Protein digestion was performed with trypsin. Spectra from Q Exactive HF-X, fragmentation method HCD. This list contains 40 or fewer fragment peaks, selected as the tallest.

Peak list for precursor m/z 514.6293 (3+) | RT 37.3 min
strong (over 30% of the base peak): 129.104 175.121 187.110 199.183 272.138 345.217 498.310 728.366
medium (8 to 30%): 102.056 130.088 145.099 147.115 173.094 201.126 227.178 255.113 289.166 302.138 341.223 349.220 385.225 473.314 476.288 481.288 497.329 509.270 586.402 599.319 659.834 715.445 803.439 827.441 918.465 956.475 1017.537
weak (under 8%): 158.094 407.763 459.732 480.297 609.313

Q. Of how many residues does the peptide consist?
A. Length: 13 residues.

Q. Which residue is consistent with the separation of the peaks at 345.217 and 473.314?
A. The distance between the peaks is 128.097, which fits the residue mass of lysine (K), 128.095.

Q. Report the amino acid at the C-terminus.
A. K, that is, lysine.

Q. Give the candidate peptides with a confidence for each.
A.
- DVRVEEVELKPTK, probability 98%

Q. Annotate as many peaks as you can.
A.
mz,ion
147.115,y1
345.217,y3
473.314,y4
586.402,y5
715.445,y6
407.763,y7 2+
476.288,y12 3+
599.319,b5
728.366,b6
827.441,b7
956.475,b8
129.104,y1-H2O
130.088,y1-NH3
349.220,y6-H2O 2+
187.110,a2
385.225,int RVE
102.056,imm(E)